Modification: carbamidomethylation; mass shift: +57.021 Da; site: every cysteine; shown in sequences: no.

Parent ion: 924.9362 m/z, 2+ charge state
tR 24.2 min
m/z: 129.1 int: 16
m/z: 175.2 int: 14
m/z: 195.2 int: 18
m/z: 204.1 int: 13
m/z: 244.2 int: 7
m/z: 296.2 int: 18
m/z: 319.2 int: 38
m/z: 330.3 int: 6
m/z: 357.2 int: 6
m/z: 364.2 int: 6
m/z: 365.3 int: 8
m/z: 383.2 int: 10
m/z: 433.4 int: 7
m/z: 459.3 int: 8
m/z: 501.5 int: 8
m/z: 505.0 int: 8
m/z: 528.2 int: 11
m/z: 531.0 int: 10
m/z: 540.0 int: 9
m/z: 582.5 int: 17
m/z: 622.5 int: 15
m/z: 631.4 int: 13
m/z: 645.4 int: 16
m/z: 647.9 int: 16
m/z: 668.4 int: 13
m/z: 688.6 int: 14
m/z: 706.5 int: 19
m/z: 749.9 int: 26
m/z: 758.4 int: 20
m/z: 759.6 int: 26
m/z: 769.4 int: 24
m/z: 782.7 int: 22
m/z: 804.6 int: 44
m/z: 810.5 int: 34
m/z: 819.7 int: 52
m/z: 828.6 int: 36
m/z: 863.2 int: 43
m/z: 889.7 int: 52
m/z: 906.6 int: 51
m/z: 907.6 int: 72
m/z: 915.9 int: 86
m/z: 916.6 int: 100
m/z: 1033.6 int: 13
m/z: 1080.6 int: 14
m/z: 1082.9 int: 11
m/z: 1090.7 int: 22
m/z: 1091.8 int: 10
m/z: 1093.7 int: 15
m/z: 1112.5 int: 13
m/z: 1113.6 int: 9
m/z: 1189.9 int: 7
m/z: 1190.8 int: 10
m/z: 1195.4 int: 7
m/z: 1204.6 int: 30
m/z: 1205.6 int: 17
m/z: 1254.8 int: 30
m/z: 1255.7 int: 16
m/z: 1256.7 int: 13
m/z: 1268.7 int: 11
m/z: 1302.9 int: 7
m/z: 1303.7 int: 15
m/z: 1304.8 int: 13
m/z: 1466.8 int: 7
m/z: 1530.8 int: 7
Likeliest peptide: GHTSYVNHAIFTSDGSR
How sure: 98%
Modified residues: none
Theoretical neutral mass: 1847.8551 Da
Stretches of unproven order: G1-H2, H8-I10, T12-D14, G15-S16
What each peak is: y1 = 175.2, b2 = 195.2, y2-H2O = 244.2, b3 = 296.2, y3 = 319.2, b4-H2O = 365.3, b4 = 383.2, b5-H2O = 528.2, y6 = 622.5, b6 = 645.4, b7 = 759.6, y7 = 769.4, precursor-H2O++ = 915.9, b10 = 1080.6, y10 = 1090.7, y10 isotope = 1091.8, y11 = 1204.6, y11 isotope = 1205.6, y12 = 1303.7, y12 isotope = 1304.8, y13 = 1466.8, b14 = 1530.8

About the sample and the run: The sample was sourced from Arabidopsis thaliana. Experimental condition: material: seedlings; time: 10 days old. Peptides were produced with trypsin as the protease. Recorded on Orbitrap Fusion. Fragments were measured at unit resolution, so match them within 0.5 m/z.